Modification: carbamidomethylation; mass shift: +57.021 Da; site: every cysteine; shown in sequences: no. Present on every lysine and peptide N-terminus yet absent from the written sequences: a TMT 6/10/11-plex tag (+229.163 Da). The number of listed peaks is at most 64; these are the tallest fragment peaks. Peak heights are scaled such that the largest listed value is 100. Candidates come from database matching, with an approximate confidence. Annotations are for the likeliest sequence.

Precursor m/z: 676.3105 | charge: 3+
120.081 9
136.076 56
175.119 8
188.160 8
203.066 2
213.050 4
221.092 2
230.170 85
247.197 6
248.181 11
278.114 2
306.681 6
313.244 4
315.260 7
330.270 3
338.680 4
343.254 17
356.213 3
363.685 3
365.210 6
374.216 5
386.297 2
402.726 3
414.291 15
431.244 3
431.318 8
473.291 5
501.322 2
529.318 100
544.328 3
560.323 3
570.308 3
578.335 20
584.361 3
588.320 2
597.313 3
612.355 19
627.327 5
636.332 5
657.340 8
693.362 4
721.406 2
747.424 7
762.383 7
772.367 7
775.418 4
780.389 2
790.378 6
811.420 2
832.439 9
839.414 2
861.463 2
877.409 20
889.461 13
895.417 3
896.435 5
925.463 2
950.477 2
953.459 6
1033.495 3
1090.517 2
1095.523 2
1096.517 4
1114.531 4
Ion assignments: y3 = 578.335, y4 = 693.362, b1 = 343.254, b2 = 414.291, b3 = 529.318, b5 = 839.414, b6 = 896.435, b7 = 953.459, y2-H2O = 203.066, y3-H2O = 560.323, y5-H3PO4 = 762.383, y6-H3PO4 = 877.409, y8-H3PO4 = 1033.495, y9-H3PO4 = 1090.517, b4-CH4SO = 612.355, b5-CH4SO = 775.418, b6-CH4SO = 832.439, b7-CH4SO = 889.461, b12-NH3(2+) = 895.417, a1 = 315.260, a2 = 386.297, a3 = 501.322, a5 = 811.420, a7 = 925.463, int. YG = 221.092, int. YGG = 278.114, int. DK = 473.291, int. DKD = 588.320, imm Y = 136.076, cleaved tag = 230.170
Proposed peptide: LADM(+15.99)YGGVDS(+79.97)DKDS 99%
Mods: oxidation on M4 and phosphorylation on S10
Calculated mass: 2025.9008 Da
Intensity explained: 72%
Bonds covered: 8 of 13
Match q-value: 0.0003
Observed mass: 2025.910 Da
Residues whose order the peaks leave open: M4-Y5, V8-S10, K12-S14

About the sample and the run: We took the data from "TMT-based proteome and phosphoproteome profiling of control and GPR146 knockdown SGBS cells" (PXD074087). Organism: Homo sapiens. The study asks how the orphan receptor GPR146 shapes protein abundance and phosphorylation signalling in human SGBS preadipocytes. Control and GPR146 knockdown cells (three replicates each) were multiplexed with TMT6plex and analysed as total proteome input and as TiO2-enriched phosphopeptides, each fractionated by high-pH reversed phase. Recorded for this sample: strain: SGBS; material: preadipocyte cells; extract: TiO2-enriched phosphopeptides; multiplexed conditions: control and GPR146 knockdown, 3 replicates each. The protease used was trypsin. Which instrument and fragmentation? Orbitrap Fusion Lumos and HCD.